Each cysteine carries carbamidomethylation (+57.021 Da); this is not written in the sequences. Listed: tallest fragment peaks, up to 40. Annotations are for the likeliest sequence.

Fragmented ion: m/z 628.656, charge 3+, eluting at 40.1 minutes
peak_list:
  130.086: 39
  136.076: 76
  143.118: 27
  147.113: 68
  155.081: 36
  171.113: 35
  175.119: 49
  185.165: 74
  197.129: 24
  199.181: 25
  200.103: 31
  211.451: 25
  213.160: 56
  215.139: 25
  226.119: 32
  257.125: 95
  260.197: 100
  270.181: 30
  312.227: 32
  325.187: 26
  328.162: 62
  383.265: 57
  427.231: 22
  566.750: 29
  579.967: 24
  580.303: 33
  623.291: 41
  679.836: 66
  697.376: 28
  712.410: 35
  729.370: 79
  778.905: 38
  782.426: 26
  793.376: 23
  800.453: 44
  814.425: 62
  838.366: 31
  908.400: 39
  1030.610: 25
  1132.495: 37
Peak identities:
| m/z | ion |
|---|---|
| 147.113 | y1 |
| 260.197 | y2 |
| 793.376 | y7 |
| 908.400 | y8 |
| 1132.495 | y10 |
| 566.750 | y10++ |
| 623.291 | y11++ |
| 679.836 | y12++ |
| 729.370 | y13++ |
| 778.905 | y14++ |
| 814.425 | y15++ |
| 257.125 | b3 |
| 328.162 | b4 |
| 427.231 | b5 |
| 130.086 | y1-NH3 |
| 697.376 | y13-CH4SO++ |
| 782.426 | y15-CH4SO++ |
| 143.118 | int. AV-CO |
| 171.113 | int. AV |
| 185.165 | int. VL-CO |
| 200.103 | int. AQ |
| 213.160 | int. VL |
| 270.181 | int. AVV |
| 312.227 | int. VVL |
| 383.265 | int. AVVL |
First choice: GAQAVVLLSHN(+0.98)GM(+15.99)DVDLK (98%)
Modified residues: deamidation on N11 and oxidation on M13
Taxon: Cupriavidus necator
Measured neutral mass: 1882.946 Da
Residues whose order the peaks leave open: G1-Q3, S9-H10, G12-D16

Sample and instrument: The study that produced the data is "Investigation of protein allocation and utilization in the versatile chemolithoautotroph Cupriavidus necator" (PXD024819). The sample was prepared from Cupriavidus necator H16. The sample: strain: H16 (DSM 428); genome: GCA_000009285.2; material: whole cells; setting: chemostat steady state; medium: minimal medium, ammonium limitation (fructose carbon source); dilution rate: 0.25 per hour. Protease for the digest: trypsin. The measurements used Q Exactive HF as the mass spectrometer and HCD for fragmentation.